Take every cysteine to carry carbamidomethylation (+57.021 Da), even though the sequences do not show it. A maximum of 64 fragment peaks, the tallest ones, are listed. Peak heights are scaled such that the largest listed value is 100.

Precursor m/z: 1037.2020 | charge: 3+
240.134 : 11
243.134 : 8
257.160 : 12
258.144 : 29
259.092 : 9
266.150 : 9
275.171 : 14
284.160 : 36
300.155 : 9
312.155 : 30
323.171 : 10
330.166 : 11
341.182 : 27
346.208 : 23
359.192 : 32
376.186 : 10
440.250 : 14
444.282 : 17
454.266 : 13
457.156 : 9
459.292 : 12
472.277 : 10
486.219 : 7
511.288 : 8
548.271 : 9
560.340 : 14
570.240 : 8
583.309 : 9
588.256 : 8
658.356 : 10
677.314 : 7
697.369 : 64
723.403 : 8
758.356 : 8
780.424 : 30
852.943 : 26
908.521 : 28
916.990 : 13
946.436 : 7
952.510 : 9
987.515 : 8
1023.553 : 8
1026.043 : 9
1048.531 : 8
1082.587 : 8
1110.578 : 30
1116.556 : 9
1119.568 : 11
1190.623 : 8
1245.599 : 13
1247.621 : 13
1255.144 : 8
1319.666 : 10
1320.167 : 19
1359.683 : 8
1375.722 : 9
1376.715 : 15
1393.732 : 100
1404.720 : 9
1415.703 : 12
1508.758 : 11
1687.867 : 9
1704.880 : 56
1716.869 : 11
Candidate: TSLGLEETDLFAKPVDPSVSDKGYTLAQK
Chance of being right: 99%
Molecular formula: C138H221N33O48 | Monoisotopic mass: 3108.5867 Da | Mass error: -0.8 ppm | Matched intensity: 82% | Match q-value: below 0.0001 | From protein: Aconitate hydratase B (acnB, B6EL27) | Location: 356-384 | Organism: Aliivibrio salmonicida | Order not shown by the fragments: T1-L3, T8-D9, P14-V15, P17-V19, Q28-K29
Peak labels: {"y13": 1393.732, "y13²⁺": 697.369, "y16": 1704.880, "b3-H2O": 284.160, "b4": 359.192, "int PVD": 312.155, "y10": 1110.578, "y7": 780.424, "y2-NH3": 258.144, "y8": 908.521, "b4-H2O": 341.182, "y16²⁺": 852.943, "y3": 346.208, "y24²⁺+i": 1320.167, "a5": 444.282, "y13-NH3": 1376.715, "y5": 560.340, "y2": 275.171, "int KPVD": 440.250, "b5-H2O": 454.266, "y17²⁺": 916.990, "y2-H2O": 257.160, "y4": 459.292, "b16": 1716.869, "int TDL": 330.166, "y14": 1508.758, "b5": 472.277, "y24²⁺": 1319.666, "int DLF": 376.186, "y13-H2O": 1375.722, "y26²⁺": 1404.720, "int EE": 259.092, "y19²⁺": 1026.043, "y18²⁺": 952.510, "b6-H2O": 583.309, "int GLE": 300.155, "y16-NH3": 1687.867, "y23²⁺": 1255.144, "y9": 1023.553, "y6": 723.403, "y22²⁺": 1190.623, "int LE": 243.134, "y20²⁺": 1082.587, "int PSVSD": 486.219, "b9": 946.436}

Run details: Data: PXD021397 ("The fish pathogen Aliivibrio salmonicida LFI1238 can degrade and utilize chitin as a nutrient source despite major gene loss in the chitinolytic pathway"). Biological source: Aliivibrio salmonicida LFI1238. Recorded for this sample: strain: LFI1238; medium: minimal medium with 1% beta-chitin as sole carbon source; time: mid-exponential phase. Peptides were generated by digestion with trypsin. Acquisition details: instrument Q Exactive, fragmentation HCD.